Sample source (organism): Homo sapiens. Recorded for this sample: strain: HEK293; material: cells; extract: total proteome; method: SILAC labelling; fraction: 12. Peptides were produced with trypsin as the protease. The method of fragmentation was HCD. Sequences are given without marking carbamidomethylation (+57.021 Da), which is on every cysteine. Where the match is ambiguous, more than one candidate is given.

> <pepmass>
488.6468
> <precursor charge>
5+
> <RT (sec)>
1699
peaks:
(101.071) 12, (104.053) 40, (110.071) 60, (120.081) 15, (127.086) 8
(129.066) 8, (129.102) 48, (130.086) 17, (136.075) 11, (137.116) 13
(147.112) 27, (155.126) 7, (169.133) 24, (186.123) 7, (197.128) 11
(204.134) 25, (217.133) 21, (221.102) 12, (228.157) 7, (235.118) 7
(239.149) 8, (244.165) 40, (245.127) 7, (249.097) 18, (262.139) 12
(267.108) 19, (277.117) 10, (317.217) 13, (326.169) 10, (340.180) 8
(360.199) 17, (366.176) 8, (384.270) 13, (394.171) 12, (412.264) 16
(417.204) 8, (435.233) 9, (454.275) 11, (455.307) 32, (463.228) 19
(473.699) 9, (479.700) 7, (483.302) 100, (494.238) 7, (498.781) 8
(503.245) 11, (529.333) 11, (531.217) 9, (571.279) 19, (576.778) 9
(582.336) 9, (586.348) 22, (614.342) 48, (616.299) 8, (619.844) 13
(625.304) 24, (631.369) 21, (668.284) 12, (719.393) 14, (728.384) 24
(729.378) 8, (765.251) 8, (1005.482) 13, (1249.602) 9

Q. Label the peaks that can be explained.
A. {"101.071": "immonium Q", "104.053": "immonium M", "110.071": "immonium H", "120.081": "b2-NH3(2+)", "129.102": "y1-H2O", "130.086": "y1-NH3", "147.112": "y1", "169.133": "internal PV-CO", "186.123": "y2-H2O", "197.128": "internal PV", "204.134": "y2", "217.133": "internal PF-CO", "235.118": "internal HP", "239.149": "b2-NH3", "245.127": "internal PF", "249.097": "internal EH-H2O", "267.108": "internal EH", "317.217": "y3", "326.169": "internal PVE", "360.199": "y6(2+)", "366.176": "internal VEH", "384.270": "a4", "412.264": "b4", "417.204": "y12(3+)", "454.275": "y4", "455.307": "a5", "463.228": "internal PVEH", "483.302": "b5", "503.245": "y10(2+)", "531.217": "internal PFGGGN[+0.9840]", "571.279": "y16(3+)", "576.778": "y11(2+)", "582.336": "y5", "586.348": "a6", "614.342": "b6", "625.304": "y12(2+)", "719.393": "y6", "728.384": "b7", "1005.482": "y10", "1249.602": "y12"}

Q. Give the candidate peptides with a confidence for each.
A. VRGVAMNPVEHPFGGGN[+0.9840]HQHIGK, probability 99%

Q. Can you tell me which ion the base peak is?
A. At m/z 483.302: b5, corresponding to the first 5 residues (VRGVA), charge 1+.

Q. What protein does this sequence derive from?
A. Large ribosomal subunit protein uL2 (RPL8, P62917), residues 199 to 221.

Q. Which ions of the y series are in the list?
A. y1, y2, y3, y4, y5, y6, y10, y11, y12 and y16.

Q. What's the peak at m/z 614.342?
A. m/z 614.342 represents b6, namely the first 6 residues (VRGVAM), charge 1+.